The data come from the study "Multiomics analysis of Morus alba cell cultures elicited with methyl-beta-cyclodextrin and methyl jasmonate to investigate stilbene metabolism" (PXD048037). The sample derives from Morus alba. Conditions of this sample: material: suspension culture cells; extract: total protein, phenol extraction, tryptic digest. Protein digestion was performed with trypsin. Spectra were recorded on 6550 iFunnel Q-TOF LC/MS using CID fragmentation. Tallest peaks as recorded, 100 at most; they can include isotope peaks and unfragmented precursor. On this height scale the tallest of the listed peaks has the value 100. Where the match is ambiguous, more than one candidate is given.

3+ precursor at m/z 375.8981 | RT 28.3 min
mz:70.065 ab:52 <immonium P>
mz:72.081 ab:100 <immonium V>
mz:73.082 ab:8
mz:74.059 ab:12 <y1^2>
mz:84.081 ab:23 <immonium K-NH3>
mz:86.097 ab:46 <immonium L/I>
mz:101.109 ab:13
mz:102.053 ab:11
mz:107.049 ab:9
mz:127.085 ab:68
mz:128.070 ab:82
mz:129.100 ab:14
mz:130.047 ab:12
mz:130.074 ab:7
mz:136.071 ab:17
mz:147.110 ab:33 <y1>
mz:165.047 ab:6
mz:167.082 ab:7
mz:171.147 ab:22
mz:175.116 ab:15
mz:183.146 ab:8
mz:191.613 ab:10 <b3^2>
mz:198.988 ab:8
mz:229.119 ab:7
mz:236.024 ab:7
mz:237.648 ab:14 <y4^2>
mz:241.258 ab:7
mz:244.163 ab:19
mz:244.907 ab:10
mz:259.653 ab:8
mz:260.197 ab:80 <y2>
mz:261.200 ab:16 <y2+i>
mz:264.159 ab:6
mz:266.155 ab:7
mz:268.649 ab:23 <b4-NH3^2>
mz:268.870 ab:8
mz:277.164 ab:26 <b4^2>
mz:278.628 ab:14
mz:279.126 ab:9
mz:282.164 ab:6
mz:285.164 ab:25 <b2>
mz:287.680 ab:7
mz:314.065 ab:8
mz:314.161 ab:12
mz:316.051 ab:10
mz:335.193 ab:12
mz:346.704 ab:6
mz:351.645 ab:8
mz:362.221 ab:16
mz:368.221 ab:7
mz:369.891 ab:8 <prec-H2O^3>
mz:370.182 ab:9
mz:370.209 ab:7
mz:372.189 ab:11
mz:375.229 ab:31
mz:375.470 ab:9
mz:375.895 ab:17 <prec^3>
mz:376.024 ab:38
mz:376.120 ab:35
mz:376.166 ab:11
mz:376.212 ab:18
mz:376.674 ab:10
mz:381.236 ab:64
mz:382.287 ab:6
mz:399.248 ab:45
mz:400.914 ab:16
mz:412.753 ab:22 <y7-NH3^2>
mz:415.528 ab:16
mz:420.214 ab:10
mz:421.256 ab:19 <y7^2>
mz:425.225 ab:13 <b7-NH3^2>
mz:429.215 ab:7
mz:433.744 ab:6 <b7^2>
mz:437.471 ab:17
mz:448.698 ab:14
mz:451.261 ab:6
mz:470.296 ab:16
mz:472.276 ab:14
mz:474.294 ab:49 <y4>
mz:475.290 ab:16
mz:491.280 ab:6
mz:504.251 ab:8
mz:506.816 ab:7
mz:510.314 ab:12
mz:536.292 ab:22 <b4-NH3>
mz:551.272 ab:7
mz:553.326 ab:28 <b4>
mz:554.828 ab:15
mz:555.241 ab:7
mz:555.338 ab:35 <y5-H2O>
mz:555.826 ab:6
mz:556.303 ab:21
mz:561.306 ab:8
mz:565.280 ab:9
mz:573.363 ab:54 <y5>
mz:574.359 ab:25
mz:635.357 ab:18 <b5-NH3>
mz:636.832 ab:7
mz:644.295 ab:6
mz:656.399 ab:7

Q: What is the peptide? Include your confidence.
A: RQPK(carb)VVDIK (90%)